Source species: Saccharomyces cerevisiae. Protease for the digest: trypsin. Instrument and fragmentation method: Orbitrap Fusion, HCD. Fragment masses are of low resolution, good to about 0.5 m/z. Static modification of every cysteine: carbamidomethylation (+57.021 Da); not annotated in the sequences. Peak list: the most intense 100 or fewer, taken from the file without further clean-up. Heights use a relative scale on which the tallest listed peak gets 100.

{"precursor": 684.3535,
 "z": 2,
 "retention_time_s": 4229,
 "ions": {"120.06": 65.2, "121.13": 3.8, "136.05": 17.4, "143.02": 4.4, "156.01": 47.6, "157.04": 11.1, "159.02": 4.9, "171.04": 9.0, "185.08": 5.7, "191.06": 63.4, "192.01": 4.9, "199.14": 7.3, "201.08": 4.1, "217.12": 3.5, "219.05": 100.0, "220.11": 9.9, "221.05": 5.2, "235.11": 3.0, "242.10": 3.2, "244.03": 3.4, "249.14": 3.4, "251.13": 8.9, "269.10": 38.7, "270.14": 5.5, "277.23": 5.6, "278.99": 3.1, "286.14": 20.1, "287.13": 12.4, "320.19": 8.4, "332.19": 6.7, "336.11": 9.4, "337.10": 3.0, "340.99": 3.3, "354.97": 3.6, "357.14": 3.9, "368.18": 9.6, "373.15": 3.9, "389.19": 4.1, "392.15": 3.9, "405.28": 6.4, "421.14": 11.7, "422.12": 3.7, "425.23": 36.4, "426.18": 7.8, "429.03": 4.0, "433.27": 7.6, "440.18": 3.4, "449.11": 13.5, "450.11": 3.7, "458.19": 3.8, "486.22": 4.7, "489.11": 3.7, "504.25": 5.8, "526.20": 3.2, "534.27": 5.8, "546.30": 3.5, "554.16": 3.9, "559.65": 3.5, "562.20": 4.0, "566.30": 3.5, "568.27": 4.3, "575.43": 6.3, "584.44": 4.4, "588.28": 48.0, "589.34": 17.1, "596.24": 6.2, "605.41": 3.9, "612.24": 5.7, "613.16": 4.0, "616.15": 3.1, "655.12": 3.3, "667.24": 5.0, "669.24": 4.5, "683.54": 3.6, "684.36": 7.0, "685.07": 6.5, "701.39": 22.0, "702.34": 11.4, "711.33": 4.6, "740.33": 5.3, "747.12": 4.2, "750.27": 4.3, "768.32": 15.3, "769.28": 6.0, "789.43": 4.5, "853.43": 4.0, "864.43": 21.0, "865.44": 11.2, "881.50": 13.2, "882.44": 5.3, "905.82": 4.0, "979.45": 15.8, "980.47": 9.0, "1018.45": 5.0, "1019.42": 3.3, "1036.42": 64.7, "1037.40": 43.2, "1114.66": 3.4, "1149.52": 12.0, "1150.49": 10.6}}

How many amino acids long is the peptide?
Peptide length = 12 residues.

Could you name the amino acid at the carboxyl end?
H (histidine).

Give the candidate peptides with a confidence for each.
FAIGDYIYGVIH
Assignment confidence: almost certain

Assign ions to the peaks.
y1 = 156.01; y2 = 269.10; y3 = 368.18; y4 = 425.23; y5 = 588.28; y6 = 701.39; y7 = 864.43; y8 = 979.45; y9 = 1036.42; y10 = 1149.52; b2 = 219.05; b3 = 332.19; b4 = 389.19; b5 = 504.25; b6 = 667.24; y2-H2O = 251.13; y9-H2O = 1018.45; b2-H2O = 201.08; b5-H2O = 486.22; a2 = 191.06; immonium Y = 136.05; y4 isotope = 426.18; y5 isotope = 589.34; y6 isotope = 702.34; y7 isotope = 865.44; y8 isotope = 980.47; y9-H2O isotope = 1019.42; y9 isotope = 1037.40; y10 isotope = 1150.49

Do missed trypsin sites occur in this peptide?
It has none.

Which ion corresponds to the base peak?
The peak at m/z 219.05 is the ion b2, which here means the first 2 residues (FA), charge 1+.